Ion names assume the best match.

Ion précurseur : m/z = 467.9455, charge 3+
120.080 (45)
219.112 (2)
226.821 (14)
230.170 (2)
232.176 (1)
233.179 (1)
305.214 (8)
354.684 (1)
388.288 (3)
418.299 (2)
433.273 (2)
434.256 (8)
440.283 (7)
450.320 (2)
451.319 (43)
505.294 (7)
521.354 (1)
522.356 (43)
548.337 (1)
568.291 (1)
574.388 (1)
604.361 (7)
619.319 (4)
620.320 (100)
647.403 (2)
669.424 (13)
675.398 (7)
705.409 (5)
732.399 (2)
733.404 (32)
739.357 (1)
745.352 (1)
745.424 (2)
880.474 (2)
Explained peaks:
451.319: y1 +K(tmtpro)
522.356: y2 +A
669.424: y3 +F
434.256: b1 +(tmtpro)-E
505.294: b2 +A
620.320: b3 +D
733.404: b4 +I
880.474: b5 +F
705.409: a4
219.112: int(FA)
120.080: imm. F
305.214: intact tag
Top candidate: (tmtpro)-EADIFAK(tmtpro) [99%]
Modifications: a TMTpro tag on the N-terminus and a TMTpro tag on K7 | Elemental formula: C52[13C]14H106N10[15N]4O18 | Theoretical neutral mass: 1400.8161 Da | Precursor mass error: -1.0 ppm | Intensity explained: 82% | Cleavages seen: 6 of 6 | Protein's organism: Bdellovibrio bacteriovorus | Residues the ladder does not order: none

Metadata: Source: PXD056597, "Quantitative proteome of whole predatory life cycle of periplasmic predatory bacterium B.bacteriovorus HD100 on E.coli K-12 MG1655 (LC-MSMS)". Sample organism: Bdellovibrio bacteriovorus HD100. Sample conditions: strain: HD100 and K-12 MG1655; material: cell pellet; genotype: wild type; medium: Ca/HEPES buffer. Enzyme: trypsin. Spectra were acquired on Orbitrap Fusion Lumos.